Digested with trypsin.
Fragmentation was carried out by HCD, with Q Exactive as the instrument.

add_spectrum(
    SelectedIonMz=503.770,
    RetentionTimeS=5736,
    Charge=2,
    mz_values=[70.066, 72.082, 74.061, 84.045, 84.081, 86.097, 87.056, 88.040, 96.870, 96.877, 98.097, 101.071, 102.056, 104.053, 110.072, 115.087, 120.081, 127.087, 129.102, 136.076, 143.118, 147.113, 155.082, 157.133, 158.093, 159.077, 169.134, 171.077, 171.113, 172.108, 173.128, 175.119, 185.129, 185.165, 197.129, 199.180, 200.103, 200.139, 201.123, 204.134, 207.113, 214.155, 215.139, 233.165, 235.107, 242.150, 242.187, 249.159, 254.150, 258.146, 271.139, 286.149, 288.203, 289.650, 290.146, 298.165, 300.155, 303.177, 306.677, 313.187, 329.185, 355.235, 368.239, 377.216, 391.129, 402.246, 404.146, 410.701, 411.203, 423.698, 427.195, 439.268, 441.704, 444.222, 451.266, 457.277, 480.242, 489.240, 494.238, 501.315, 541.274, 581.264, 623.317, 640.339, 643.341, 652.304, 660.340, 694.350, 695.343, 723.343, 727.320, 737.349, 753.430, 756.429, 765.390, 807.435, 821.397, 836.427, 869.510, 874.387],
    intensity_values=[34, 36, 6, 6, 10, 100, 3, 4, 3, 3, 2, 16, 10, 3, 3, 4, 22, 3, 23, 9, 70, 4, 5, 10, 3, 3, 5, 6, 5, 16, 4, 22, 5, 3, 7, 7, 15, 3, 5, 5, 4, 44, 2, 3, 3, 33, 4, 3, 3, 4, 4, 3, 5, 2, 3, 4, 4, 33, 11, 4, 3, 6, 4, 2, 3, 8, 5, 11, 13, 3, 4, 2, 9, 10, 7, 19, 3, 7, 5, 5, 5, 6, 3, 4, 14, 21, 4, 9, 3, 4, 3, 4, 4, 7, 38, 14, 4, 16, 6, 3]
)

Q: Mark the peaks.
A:
175.119 → y1
303.177 → y2
489.240 → y4
652.304 → y5
765.390 → y6
836.427 → y7
171.113 → b1
242.150 → b2
355.235 → b3
158.093 → y1-NH3
286.149 → y2-NH3
143.118 → a1
214.155 → a2
157.133 → int. AL-CO
185.129 → int. AL
207.113 → int. YA-CO
235.107 → int. YA
84.045 → imm Q-NH3
86.097 → imm L/I
88.040 → imm D
101.071 → imm Q
136.076 → imm Y

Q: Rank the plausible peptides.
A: [Carbamidomethyl]-LALYADQR (probable, 85%)

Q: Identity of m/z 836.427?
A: m/z 836.427 is y7: the last 7 residues (ALYADQR), charge 1+.

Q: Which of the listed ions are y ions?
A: y1, y2, y4, y5, y6 and y7.